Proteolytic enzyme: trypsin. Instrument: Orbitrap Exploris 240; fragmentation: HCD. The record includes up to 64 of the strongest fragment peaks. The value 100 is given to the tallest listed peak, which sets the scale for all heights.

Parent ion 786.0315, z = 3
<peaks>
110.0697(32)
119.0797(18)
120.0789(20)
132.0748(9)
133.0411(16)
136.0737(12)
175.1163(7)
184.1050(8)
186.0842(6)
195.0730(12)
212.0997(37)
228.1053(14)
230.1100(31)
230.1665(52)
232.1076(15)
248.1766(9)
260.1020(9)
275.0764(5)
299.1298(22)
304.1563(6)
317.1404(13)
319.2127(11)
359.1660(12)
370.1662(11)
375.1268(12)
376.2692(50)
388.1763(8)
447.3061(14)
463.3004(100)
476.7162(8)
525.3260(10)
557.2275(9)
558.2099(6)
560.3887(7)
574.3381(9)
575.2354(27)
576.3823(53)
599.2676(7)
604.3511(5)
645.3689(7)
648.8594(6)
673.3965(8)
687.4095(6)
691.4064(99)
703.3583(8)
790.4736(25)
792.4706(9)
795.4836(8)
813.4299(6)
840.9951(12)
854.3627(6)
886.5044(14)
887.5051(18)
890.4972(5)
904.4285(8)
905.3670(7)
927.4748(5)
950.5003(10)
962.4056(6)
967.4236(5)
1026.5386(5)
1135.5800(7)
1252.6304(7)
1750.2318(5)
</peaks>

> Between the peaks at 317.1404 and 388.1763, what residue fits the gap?
Spacing 71.0359 -> alanine (A), residue mass 71.0371.

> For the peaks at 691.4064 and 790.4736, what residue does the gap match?
Observed difference: 99.0672. Matching residue: valine (V). Residue mass: 99.0684.

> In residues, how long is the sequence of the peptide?
Residue count: 19.

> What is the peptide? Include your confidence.
1) TQSAPNFTDMQANC[Carbamidomethyl]VDISK[TMT6plex] 99%

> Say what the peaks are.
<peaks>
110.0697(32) [unknown]
119.0797(18) [unknown]
120.0789(20) [F immonium]
132.0748(9) [unknown]
133.0411(16) [C(cam) immonium]
136.0737(12) [unknown]
175.1163(7) [unknown]
184.1050(8) [unknown]
186.0842(6) [internal AN]
195.0730(12) [unknown]
212.0997(37) [b2-H2O]
228.1053(14) [unknown]
230.1100(31) [b2]
230.1665(52) [intact tag]
232.1076(15) [internal MQ-CO]
248.1766(9) [unknown]
260.1020(9) [internal MQ]
275.0764(5) [internal NC[Carbamidomethyl]]
299.1298(22) [b3-H2O]
304.1563(6) [unknown]
317.1404(13) [b3]
319.2127(11) [unknown]
359.1660(12) [internal PNF]
370.1662(11) [b4-H2O]
375.1268(12) [internal DMQ]
376.2692(50) [y1]
388.1763(8) [b4]
447.3061(14) [unknown]
463.3004(100) [y2]
476.7162(8) [unknown]
525.3260(10) [unknown]
557.2275(9) [unknown]
558.2099(6) [unknown]
560.3887(7) [unknown]
574.3381(9) [unknown]
575.2354(27) [internal PNFTD]
576.3823(53) [y3]
599.2676(7) [b6]
604.3511(5) [unknown]
645.3689(7) [unknown]
648.8594(6) [unknown]
673.3965(8) [y4-H2O]
687.4095(6) [unknown]
691.4064(99) [y4]
703.3583(8) [unknown]
790.4736(25) [y5]
792.4706(9) [unknown]
795.4836(8) [unknown]
813.4299(6) [unknown]
840.9951(12) [unknown]
854.3627(6) [unknown]
886.5044(14) [unknown]
887.5051(18) [unknown]
890.4972(5) [unknown]
904.4285(8) [unknown]
905.3670(7) [unknown]
927.4748(5) [unknown]
950.5003(10) [y6]
962.4056(6) [b9]
967.4236(5) [unknown]
1026.5386(5) [unknown]
1135.5800(7) [y8]
1252.6304(7) [unknown]
1750.2318(5) [unknown]
</peaks>

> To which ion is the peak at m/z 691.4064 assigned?
Ion y4 is the peak at m/z 691.4064: the last 4 residues (DISK), charge 1+.

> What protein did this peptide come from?
Oxysterol-binding protein-related protein 6 (Osbpl6, Q8BXR9), residues 288 to 306.

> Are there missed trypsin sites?
None present.

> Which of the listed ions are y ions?
y1, y2, y3, y4, y5, y6 and y8.